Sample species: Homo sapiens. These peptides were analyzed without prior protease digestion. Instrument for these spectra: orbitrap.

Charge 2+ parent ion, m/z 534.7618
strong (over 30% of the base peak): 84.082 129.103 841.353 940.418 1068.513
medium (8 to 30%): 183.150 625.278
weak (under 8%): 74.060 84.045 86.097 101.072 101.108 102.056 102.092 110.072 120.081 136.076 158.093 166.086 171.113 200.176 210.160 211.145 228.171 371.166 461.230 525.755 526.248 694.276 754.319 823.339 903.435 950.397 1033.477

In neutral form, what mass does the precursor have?
Neutral mass = 2 × (m/z − 1.00728) = 1067.509 Da.

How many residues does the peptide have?
A total of 9 residues.

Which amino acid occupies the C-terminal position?
Phenylalanine, written F.

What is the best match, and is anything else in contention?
{"KVSEARECF": "very strong, 99%"}

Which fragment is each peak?
imm. E-H2O (84.05), imm. K-NH3 (84.08), a1 (101.11), imm. E (102.06), imm. F (120.08), y1 (166.09), a2 (200.18), b2-H2O (210.16), b2-NH3 (211.15), b2 (228.17), parent-H2O++ (525.76), parent-NH3++ (526.25), y5 (625.28), y6 (754.32), y7-H2O (823.34), y7 (841.35), b8 (903.44), y8 (940.42), parent (1068.51)